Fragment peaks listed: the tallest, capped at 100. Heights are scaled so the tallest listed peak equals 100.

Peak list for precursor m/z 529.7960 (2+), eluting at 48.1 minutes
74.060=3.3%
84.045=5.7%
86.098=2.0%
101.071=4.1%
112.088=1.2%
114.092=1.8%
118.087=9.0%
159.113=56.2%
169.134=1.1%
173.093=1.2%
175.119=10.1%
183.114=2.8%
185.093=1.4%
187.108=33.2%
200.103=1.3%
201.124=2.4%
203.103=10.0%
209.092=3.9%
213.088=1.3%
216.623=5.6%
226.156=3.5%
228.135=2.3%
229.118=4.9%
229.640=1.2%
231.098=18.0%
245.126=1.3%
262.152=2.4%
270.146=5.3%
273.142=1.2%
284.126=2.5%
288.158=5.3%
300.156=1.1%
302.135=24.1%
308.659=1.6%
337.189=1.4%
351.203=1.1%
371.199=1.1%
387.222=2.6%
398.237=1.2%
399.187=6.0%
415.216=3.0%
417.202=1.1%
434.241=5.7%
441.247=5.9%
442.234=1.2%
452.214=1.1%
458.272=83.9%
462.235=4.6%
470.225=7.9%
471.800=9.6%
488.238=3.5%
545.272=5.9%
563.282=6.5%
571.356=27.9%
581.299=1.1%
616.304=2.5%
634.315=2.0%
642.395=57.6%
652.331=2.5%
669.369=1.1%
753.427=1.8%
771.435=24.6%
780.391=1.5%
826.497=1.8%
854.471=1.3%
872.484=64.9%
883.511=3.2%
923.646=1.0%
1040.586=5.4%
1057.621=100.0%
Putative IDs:
1) SVTEAIPVSR 0.99
Theoretical neutral mass: 1057.5768 Da
Precursor error: +0.6 ppm
Explained intensity: 69%
Backbone bonds with an ion: 7 of 9
Protein: Protein PRRC2A (PRRC2A, P48634)
Position in protein: 1788-1797
Species: Homo sapiens
Stretches of unproven order: S1-V2, P7-V8
Ion assignments:
m/z 458.272: y4
m/z 872.484: y8
m/z 642.395: y6
m/z 159.113: a2
m/z 187.108: b2
m/z 571.356: y5
m/z 771.435: y7
m/z 302.135: int. TEA
m/z 231.098: int. TE
m/z 175.119: y1
m/z 203.103: int. TE-CO
m/z 470.225: b5-H2O
m/z 399.187: b4-H2O
m/z 441.247: y4-NH3
m/z 84.045: imm. E-H2O
m/z 270.146: b3-H2O
m/z 288.158: b3
m/z 488.238: b5
m/z 74.060: imm. T
m/z 183.114: int. VT-H2O
m/z 284.126: int. TEA-H2O
m/z 262.152: y2
m/z 201.124: int. VT
m/z 86.098: imm. L/I
m/z 753.427: y7-H2O
m/z 213.088: int. TE-H2O
m/z 245.126: y2-NH3
m/z 854.471: y8-H2O
m/z 112.088: imm. R-NH3
m/z 417.202: b4

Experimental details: This one is from Homo sapiens. Conditions of this sample: extract: MHC class I immunoprecipitated peptides. Prep note: protease digestion skipped. Note that the instrument was orbitrap.